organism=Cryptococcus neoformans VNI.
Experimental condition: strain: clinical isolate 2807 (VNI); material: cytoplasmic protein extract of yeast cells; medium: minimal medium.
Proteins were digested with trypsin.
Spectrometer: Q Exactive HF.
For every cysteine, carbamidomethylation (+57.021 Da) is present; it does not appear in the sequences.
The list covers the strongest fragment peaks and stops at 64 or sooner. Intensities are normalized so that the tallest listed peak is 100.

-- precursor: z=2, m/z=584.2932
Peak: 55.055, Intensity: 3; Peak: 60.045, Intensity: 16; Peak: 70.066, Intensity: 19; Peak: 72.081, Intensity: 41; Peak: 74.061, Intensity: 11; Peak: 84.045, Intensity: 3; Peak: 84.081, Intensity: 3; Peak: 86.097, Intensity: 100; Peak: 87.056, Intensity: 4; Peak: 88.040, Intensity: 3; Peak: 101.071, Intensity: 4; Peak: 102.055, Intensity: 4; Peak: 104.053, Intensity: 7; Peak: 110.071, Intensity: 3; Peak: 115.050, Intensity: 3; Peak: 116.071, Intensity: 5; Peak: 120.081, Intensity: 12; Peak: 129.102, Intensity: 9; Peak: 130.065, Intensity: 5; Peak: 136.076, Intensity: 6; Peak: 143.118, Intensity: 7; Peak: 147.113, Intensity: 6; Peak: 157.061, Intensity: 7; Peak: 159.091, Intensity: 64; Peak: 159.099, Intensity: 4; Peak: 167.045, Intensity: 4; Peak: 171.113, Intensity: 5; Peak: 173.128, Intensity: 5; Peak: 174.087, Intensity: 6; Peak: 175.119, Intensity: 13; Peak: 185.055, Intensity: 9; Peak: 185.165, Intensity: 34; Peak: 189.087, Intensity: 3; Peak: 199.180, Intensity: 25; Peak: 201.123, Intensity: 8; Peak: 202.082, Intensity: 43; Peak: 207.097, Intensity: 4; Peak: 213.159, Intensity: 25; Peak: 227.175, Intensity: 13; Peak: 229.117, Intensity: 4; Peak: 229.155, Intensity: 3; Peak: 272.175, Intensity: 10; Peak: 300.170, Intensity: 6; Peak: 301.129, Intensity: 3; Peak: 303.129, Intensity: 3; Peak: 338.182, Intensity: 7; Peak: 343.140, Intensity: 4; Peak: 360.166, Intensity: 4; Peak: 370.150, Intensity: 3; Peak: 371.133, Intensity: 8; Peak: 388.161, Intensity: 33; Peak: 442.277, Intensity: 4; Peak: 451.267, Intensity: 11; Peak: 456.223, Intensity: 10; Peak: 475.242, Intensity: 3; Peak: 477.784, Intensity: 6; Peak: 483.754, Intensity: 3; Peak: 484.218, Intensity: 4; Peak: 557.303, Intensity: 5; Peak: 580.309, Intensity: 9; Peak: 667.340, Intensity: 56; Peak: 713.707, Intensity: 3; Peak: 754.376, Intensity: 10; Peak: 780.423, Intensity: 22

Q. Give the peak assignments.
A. 175.119 -> y1, 338.182 -> y2, 451.267 -> y3, 580.309 -> y4, 667.340 -> y5, 780.423 -> y6, 483.754 -> y7^2, 202.082 -> b2, 388.161 -> b3, 475.242 -> y7-17^2, 185.055 -> b2-17, 370.150 -> b3-18, 371.133 -> b3-17, 484.218 -> b4-17, 60.045 -> a1, 174.087 -> a2, 360.166 -> a3, 173.128 -> internal-LS-28, 201.123 -> internal-LS, 272.175 -> internal-WL-28, 300.170 -> internal-WL, 301.129 -> internal-NW, 84.045 -> Imm-E-18, 86.097 -> Imm-L/I, 87.056 -> Imm-N, 102.055 -> Imm-E, 136.076 -> Imm-Y, 159.091 -> Imm-W

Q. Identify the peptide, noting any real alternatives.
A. SNWLSELYR (near certain)

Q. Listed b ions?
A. b2 and b3.